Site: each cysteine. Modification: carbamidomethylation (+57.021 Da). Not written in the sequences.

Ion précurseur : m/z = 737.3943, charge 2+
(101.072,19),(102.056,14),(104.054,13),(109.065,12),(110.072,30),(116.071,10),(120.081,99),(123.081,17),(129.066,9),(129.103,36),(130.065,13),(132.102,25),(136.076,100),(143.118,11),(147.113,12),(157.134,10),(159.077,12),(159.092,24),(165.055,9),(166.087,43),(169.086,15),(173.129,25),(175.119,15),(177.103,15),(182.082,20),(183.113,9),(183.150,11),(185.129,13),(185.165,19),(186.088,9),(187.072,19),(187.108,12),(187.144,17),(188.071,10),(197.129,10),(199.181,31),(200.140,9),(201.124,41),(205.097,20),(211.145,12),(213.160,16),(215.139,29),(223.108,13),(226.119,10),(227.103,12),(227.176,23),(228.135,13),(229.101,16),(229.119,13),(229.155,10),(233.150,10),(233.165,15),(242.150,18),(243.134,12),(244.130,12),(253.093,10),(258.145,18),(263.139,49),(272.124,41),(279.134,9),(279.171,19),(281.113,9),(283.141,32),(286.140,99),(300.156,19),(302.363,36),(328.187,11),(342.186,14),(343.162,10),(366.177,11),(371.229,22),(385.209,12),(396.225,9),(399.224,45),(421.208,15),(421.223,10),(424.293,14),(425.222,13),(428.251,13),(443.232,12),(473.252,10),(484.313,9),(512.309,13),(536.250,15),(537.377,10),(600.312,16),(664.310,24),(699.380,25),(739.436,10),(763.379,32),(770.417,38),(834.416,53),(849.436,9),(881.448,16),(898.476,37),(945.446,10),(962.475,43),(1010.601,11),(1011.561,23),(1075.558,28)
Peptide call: ADVLLQAVQDVM[Oxidation]R (confidence 99%)
Mods: oxidation on M12 | Formula: C62H108N18O21S | Theoretical neutral mass: 1472.7657 Da | Matched intensity: 32% | Bonds covered: 10 of 12 | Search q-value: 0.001 | Source protein: UDP-N-acetylglucosamine--N-acetylmuramyl-(pentapeptide) pyrophosphoryl-undecaprenol N-acetylglucosamine transferase (murG, Q5ZXC4) | Position in protein: 314-326 | Neutral mass: 1472.774 Da
Ion assignments: Imm-Q 101.072; Imm-M 104.054; a2 159.077; y1 175.119; b2 187.072; a3 258.145; b3 286.140; internal DVL 328.187; internal VQD 343.162; a4 371.229; b4 399.224; y3 421.223; a5 484.313; b5 512.309; y4 536.250; y5-CH4SO 600.312; y5 664.310; y6-CH4SO 699.380; y6 763.379; y7-CH4SO 770.417; y7 834.416; y8-CH4SO 898.476; y8-NH3 945.446; y8 962.475; y9-CH4SO 1011.561; y9 1075.558

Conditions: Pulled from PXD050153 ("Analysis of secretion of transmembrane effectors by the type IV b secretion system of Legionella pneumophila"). This one is from Legionella pneumophila. The digestion used trypsin. The instrument was Q Exactive, and the fragmentation method was HCD.